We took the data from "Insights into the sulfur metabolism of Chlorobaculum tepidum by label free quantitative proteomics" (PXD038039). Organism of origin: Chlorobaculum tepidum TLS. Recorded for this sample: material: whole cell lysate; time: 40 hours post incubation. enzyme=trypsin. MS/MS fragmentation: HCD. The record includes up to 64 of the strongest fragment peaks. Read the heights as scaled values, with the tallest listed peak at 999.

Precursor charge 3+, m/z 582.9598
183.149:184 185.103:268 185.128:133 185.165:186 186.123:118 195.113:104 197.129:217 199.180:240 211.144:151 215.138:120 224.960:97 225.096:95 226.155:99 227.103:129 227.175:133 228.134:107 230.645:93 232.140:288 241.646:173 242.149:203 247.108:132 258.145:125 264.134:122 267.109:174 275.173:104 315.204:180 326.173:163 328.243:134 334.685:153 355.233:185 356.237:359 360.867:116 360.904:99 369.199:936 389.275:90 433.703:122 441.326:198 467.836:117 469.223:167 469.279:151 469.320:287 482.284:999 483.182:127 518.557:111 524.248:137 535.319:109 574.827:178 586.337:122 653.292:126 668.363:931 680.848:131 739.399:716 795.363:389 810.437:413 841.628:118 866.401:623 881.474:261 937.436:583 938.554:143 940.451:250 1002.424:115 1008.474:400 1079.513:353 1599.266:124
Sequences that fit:
1) GLDTHEAAAAAAWLHGR, probability 99%
Chemical formula: C76H115N25O23
Calculated mass: 1745.8598 Da
Mass error: -1.3 ppm
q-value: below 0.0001
Source protein: Bifunctional NAD(P)H-hydrate repair enzyme (nnrE, Q8KD16)
Position in protein: 478-494
Taxon: Chlorobaculum tepidum
Order not shown by the fragments: G1-T4, G16-R17
Identified fragments: y3++ = 185.103, y2+ = 232.140, y4++ = 241.646, a3+ = 258.145, int(HE) = 267.109, y5-NH3++ = 326.173, y5++ = 334.685, y3+ = 369.199, b9++ = 433.703, b10++ = 469.223, y4+ = 482.284, int(DTHE) = 483.182, b5+ = 524.248, b6+ = 653.292, y5+ = 668.363, y13++ = 680.848, y6+ = 739.399, b8+ = 795.363, y7+ = 810.437, b9+ = 866.401, y8+ = 881.474, b10+ = 937.436, b11+ = 1008.474, b12+ = 1079.513